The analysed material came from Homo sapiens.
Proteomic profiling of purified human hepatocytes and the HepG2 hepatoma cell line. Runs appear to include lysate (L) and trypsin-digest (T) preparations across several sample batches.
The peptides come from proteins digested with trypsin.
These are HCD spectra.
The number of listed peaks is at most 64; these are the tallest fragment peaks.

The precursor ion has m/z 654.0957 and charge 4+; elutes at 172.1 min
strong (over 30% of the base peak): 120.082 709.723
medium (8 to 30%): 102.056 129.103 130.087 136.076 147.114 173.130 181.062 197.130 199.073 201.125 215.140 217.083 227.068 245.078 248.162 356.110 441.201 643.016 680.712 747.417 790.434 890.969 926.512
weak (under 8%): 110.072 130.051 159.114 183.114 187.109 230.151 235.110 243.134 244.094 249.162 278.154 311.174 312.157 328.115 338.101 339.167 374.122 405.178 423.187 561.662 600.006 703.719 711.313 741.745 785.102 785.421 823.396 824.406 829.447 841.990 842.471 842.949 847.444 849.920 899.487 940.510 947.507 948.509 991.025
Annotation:
ion	m/z
y1+ +K	147.114
y2+ +T	248.162
y15++	841.990
y15+++	561.662
y16+++ +D	600.006
y17+++ +E	643.016
y18+++ +L	680.712
y19+++ +S	709.723
y20+++ +I	747.417
y21+++ +E	790.434
b2+ +ED	245.078
b3+ +E	374.122
y1-H2O+	129.103
y1-NH3+	130.087
y2-H2O+	230.151
b2-H2O+	227.068
b3-H2O+	356.110
a1+	102.056
a2+	217.083
int. IS-CO	173.130
int. IS-H2O	183.114
int. IS	201.125
int. EI-CO	215.140
int. EI	243.134
int. PNV	311.174
Call: EDEISLEDLIERERSALGPNVTK 0.90
PTMs: none
Precursor error: +9.3 ppm
Explained intensity: 60%
Backbone bonds with an ion: 9 of 22
From protein: Zinc finger CCCH domain-containing protein 15 (ZC3H15, Q8WU90)
Organism: Homo sapiens
Order not fixed by the main ion series: E1-D2, L9-V21